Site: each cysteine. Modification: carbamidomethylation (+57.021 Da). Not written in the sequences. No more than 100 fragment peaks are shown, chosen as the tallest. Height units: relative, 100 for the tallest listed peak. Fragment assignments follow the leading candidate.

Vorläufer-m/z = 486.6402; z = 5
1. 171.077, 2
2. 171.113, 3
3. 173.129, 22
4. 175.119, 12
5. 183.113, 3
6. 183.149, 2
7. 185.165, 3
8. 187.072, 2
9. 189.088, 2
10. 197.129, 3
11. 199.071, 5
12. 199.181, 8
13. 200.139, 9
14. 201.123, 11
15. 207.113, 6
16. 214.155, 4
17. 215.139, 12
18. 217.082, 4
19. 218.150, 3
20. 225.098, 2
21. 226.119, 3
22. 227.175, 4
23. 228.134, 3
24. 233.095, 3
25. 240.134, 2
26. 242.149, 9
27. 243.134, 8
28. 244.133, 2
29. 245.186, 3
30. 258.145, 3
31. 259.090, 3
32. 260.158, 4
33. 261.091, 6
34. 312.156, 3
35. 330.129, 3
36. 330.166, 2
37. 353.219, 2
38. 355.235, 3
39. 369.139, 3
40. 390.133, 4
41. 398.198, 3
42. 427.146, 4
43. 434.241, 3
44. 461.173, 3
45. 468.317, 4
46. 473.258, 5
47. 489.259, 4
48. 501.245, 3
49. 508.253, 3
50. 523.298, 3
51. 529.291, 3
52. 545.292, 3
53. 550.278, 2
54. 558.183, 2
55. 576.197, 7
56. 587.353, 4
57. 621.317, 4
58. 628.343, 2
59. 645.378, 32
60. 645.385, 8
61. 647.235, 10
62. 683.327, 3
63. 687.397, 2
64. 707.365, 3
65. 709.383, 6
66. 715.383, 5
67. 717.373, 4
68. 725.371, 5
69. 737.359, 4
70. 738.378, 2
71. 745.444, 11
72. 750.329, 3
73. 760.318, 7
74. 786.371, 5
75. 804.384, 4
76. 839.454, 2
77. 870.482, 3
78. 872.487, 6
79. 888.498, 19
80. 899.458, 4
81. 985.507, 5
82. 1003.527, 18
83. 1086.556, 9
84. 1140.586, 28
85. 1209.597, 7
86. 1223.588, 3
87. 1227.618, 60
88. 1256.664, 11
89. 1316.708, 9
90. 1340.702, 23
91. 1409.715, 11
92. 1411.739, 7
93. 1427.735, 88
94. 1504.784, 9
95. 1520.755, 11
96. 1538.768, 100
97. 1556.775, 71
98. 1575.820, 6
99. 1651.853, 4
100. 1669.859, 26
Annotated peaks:
175.119,y1
645.378,y5
888.498,y7
1003.527,y8
1140.586,y9
1227.618,y10
1340.702,y11
1427.735,y12
1556.775,y13
1669.859,y14
261.091,b2
390.133,b3
461.173,b4
576.197,b5
647.235,b6
760.318,b7
870.482,y7-H2O
1209.597,y10-H2O
1409.715,y12-H2O
1538.768,y13-H2O
1651.853,y14-H2O
558.183,b5-H2O
233.095,a2
173.129,internal-SL-CO
183.113,internal-SL-H2O
187.072,internal-AD
189.088,internal-ES-CO
199.071,internal-ES-H2O
199.181,internal-LI-CO
200.139,internal-NL-CO
201.123,internal-SL
215.139,internal-IE-CO
217.082,internal-ES
225.098,internal-SH
227.175,internal-LI
228.134,internal-NL
243.134,internal-IE
259.090,internal-EE
312.156,internal-IES-H2O
330.129,internal-EEA
330.166,internal-IES
Assignment: MEEADALIESLSHDKDSNLRR (99%)
PTMs: none; Chemical formula: C99H165N31O38S; Calculated mass: 2428.1653 Da; Error: -0.3 ppm; Explained intensity: 71%; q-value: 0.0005; Organism: Nematostella vectensis; Precursor neutral mass: 2428.165 Da

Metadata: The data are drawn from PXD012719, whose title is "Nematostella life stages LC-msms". The sample was taken from Nematostella vectensis. Digest: trypsin. Mass spectrometer: Q Exactive. Fragment m/z values are singly charged equivalents where a charge could be assigned, and as recorded otherwise.